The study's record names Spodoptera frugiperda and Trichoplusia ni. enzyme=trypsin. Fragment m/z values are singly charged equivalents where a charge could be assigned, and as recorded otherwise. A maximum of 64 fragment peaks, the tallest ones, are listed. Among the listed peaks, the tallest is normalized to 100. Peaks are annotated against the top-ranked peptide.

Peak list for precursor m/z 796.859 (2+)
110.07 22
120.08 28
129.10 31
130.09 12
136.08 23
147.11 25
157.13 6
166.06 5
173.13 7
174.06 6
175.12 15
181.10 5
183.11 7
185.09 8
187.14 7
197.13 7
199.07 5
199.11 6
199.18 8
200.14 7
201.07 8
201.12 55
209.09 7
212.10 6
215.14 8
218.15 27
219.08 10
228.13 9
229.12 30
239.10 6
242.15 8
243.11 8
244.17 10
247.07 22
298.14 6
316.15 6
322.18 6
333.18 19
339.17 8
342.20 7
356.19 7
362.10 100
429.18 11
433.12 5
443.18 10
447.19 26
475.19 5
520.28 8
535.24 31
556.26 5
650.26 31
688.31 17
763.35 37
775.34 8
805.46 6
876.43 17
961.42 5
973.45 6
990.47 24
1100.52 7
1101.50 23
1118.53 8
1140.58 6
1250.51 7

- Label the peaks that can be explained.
  147.11: y1
218.15: y2
333.18: y3
535.24: y5
650.26: y6
763.35: y7
876.43: y8
990.47: y9
1118.53: y10
247.07: b2
362.10: b3
475.19: b4
129.10: y1-H2O
130.09: y1-NH3
200.14: y2-H2O
201.12: y2-NH3
316.15: y3-NH3
973.45: y9-NH3
1100.52: y10-H2O
1101.50: y10-NH3
219.08: a2
447.19: a4
228.13: internal-NL
229.12: internal-DI
242.15: internal-IQ
243.11: internal-QN
342.20: internal-LLD
356.19: internal-IQN
433.12: internal-DSDD

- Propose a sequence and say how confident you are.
  #1 MDDIQNLLDSDDAK (very strong, 99%)

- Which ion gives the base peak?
  The peak at m/z 362.10 belongs to b3, i.e. the first 3 residues (MDD), charge 1+.

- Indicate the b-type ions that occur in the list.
  b2, b3 and b4.